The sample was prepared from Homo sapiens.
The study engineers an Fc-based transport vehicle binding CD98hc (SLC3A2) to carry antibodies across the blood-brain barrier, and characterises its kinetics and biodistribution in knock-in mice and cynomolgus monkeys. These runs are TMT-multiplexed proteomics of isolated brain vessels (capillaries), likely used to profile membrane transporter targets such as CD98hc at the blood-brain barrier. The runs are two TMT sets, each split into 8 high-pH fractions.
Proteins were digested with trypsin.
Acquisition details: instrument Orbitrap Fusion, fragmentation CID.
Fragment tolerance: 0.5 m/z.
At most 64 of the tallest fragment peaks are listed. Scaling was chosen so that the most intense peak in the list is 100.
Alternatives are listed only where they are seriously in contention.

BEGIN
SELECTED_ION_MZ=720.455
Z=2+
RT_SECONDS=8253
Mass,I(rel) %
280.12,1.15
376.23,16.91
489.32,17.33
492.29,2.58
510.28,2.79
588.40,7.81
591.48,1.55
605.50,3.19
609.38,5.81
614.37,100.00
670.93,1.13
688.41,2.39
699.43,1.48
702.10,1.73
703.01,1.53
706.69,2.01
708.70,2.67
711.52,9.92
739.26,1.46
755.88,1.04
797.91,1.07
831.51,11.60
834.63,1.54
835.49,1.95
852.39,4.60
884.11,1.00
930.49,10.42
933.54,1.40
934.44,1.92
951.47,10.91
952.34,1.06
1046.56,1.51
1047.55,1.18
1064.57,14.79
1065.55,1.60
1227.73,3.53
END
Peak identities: y1 376.23, y2 489.32, y3 588.40, y5 831.51, y6 930.49, y9 1227.73, y9²⁺ 614.37, b5 510.28, b6 609.38, b8 852.39, b9 951.47, b10 1064.57, y9-H2O²⁺ 605.50, b5-H2O 492.29, b9-H2O 933.54, b10-H2O 1046.56, p-H2O²⁺ 711.52, b9 iso1 952.34, b10 iso1 1065.55
Match: VLPSIVNEVLK[+229.1629]
ID confidence: high, 99%
Calculated mass: 1438.8962 Da
Backbone bonds with an ion: 6 of 10
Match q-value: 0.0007
Taxon: Homo sapiens
Residues the ladder does not order: V1-L2, P3-I5, N7-E8